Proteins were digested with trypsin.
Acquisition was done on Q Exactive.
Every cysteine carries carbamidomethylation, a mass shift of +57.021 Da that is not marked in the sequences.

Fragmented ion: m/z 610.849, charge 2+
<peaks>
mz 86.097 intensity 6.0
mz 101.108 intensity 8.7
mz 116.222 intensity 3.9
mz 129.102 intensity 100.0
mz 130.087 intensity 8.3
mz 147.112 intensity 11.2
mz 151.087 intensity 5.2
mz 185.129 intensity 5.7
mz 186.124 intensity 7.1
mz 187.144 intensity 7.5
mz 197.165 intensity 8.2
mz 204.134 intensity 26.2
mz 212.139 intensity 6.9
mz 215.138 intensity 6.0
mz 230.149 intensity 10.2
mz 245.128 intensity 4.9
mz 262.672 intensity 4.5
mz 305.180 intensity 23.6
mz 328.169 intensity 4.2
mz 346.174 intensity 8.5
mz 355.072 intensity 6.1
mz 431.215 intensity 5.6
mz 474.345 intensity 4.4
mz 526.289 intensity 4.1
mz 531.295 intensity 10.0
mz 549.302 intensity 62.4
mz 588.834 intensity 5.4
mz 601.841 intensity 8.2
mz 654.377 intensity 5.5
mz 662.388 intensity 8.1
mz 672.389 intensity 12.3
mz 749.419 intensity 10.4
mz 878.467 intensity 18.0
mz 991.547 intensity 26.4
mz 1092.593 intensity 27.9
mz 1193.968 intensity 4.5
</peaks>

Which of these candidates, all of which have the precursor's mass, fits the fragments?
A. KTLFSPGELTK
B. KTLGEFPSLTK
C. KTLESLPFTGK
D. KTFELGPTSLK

C: KTLESLPFTGK.

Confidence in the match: 0.99
Identified fragments:
- 147.11: y1
- 204.13: y2
- 305.18: y3
- 549.30: y5
- 662.39: y6
- 749.42: y7
- 878.47: y8
- 991.55: y9
- 1092.59: y10
- 230.15: b2
- 672.39: b6
- 129.10: y1-H2O
- 130.09: y1-NH3
- 186.12: y2-H2O
- 531.30: y5-H2O
- 431.22: y8-NH3^2+
- 212.14: b2-H2O
- 654.38: b6-H2O
- 101.11: a1
- 601.84: prec-H2O^2+
- 187.14: internal-TL-CO
- 215.14: internal-TL
- 245.13: internal-PF
- 346.17: internal-PFT
- 86.10: immonium L/I